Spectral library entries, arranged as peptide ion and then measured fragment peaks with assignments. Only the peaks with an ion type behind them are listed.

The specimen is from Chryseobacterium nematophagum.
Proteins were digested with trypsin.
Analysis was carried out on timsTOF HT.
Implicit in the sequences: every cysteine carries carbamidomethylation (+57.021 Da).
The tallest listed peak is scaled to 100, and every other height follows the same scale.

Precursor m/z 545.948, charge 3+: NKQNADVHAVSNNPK
m/z 354.1758; h 7; annotation b3-NH3
m/z 371.2051; h 8; annotation b3
m/z 540.2685; h 12; annotation parent-NH3 3+
m/z 540.6048; h 19; annotation parent-NH3 3+ isotope
m/z 559.2814; h 28; annotation y5
m/z 654.2828; h 11; annotation b6-NH3
m/z 658.3524; h 51; annotation y6
m/z 671.3108; h 21; annotation b6
m/z 688.3323; h 36; annotation b13-NH3 2+
m/z 697.3421; h 25; annotation y13 2+
m/z 712.3672; h 7; annotation y7-NH3
m/z 729.3898; h 100; annotation y7
m/z 753.3506; h 7; annotation b7-NH3
m/z 770.3819; h 18; annotation b7
m/z 866.4479; h 64; annotation y8
m/z 907.4347; h 15; annotation b8
m/z 965.5143; h 30; annotation y9
m/z 978.4739; h 13; annotation b9
m/z 1080.5366; h 8; annotation y10
m/z 1151.5841; h 12; annotation y11
m/z 1265.6213; h 42; annotation y12
m/z 1375.6537; h 75; annotation b13-NH3
m/z 1503.7472; h 9; annotation y14-H2O
m/z 1521.7787; h 23; annotation y14
m/z 1635.8206; h 70; annotation parent
Certainty: firm, 99%